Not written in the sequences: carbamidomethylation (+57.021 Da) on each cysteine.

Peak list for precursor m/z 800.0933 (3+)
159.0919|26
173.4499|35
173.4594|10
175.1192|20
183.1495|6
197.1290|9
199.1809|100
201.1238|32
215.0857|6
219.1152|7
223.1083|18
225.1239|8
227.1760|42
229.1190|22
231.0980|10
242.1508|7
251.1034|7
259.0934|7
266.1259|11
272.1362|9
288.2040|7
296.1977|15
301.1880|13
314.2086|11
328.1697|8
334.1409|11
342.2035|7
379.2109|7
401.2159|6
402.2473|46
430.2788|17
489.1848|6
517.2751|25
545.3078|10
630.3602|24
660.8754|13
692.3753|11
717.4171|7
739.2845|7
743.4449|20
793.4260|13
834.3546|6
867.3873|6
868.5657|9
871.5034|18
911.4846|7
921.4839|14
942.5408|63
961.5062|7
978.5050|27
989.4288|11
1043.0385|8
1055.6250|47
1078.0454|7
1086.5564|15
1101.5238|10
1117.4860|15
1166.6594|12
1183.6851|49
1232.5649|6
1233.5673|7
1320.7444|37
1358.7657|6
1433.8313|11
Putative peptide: LLSYTEEELHQIAQLIDINR 0.99
Modified residues: none
Calculated monoisotopic mass: 2397.2540 Da
Explained intensity: 69%
Bond coverage: 14 of 19
Fragment ions: y1 at 175.1192; a2 at 199.1809; int. LS at 201.1238; int. SY-28 at 223.1083; b2 at 227.1760; int. ID at 229.1190; int. TE at 231.0980; int. QI at 242.1508; int. SY at 251.1034; int. EE at 259.0934; int. HQ at 266.1259; y2-17 at 272.1362; b3-18 at 296.1977; b3 at 314.2086; int. LID at 342.2035; int. LHQ at 379.2109; y3 at 402.2473; int. TEEE at 489.1848; y4 at 517.2751; y5 at 630.3602; y11^2 at 660.8754; y12^2 at 717.4171; y6 at 743.4449; y7 at 871.5034; y8 at 942.5408; y16^2 at 961.5062; y17^2 at 1043.0385; y9 at 1055.6250; y18-17^2 at 1078.0454; y18^2 at 1086.5564; y10-17 at 1166.6594; y10 at 1183.6851; y11 at 1320.7444; y12 at 1433.8313

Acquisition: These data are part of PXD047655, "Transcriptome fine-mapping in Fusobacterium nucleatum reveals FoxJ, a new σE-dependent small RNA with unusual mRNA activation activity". The sample was obtained from Fusobacterium nucleatum subsp. nucleatum ATCC 23726. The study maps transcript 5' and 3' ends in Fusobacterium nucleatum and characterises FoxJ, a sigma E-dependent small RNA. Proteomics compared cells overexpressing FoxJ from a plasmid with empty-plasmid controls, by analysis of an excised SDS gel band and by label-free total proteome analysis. The peptides result from digestion with trypsin. Acquisition: HCD on Orbitrap Fusion.